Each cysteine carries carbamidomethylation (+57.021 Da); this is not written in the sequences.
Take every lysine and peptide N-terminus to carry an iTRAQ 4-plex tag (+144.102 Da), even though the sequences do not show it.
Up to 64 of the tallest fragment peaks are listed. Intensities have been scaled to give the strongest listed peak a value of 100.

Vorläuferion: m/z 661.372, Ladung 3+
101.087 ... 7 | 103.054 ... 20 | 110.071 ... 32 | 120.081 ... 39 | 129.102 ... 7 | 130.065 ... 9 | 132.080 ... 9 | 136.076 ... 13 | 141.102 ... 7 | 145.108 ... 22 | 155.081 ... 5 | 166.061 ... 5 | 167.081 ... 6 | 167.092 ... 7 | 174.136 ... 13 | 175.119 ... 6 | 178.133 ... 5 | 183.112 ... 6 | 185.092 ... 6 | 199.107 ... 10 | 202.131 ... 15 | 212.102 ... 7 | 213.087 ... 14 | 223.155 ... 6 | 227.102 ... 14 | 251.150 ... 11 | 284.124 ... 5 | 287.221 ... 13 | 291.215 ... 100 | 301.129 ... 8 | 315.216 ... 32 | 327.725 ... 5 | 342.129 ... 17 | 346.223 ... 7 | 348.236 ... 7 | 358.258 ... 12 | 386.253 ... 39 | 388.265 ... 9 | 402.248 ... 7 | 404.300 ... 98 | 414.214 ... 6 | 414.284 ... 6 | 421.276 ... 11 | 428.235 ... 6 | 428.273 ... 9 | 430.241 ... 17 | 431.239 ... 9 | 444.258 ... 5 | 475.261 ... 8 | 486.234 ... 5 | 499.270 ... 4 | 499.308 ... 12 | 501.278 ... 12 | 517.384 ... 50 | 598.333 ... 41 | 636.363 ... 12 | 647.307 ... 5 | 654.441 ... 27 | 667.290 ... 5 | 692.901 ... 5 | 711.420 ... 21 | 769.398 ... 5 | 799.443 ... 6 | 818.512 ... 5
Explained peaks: y1 = 291.215, y2 = 404.300, y3 = 517.384, b5 = 598.333, b3 = 386.253, imm(H) = 110.071, b2 = 315.216, y4 = 654.441, cleaved tag = 145.108, b6 = 711.420, int(PED) = 342.129, b1 = 202.131, int(PE) = 227.102, int(PD) = 213.087, imm(Y) = 136.076, a2 = 287.221, a1 = 174.136, a3 = 358.258, y9^2 = 636.363, int(HL) = 251.150, int(PE-CO) = 199.107, int(YH) = 301.129, int(HL-CO) = 223.155, int(PD-CO) = 185.092, int(LYH) = 414.214, y10^2 = 692.901, int(PDLPED) = 667.290, y4^2 = 327.725, int(APD) = 284.124
Top candidate: GLAPDLPEDLYHLIK (confidence 99%)
Modified residues: only the fixed ones; Formula: C87[13C]6H148N20[15N]2O25; Theoretical neutral mass: 1981.1128 Da; Backbone bonds with an ion: 9 of 14; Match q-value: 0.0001; From protein: Small ribosomal subunit protein uS15 (RPS13, P62277); Residues: 79-93; Taxon: Homo sapiens; Order not shown by the fragments: P4-D5, P7-Y11

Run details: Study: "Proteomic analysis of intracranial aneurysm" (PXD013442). Species of origin: Homo sapiens. Recorded for this sample: material: brain vessel tissue; groups in itraq mix: control and three intracranial aneurysm subgroups (pooled). enzyme=trypsin. Data were collected with HCD fragmentation on LTQ Orbitrap.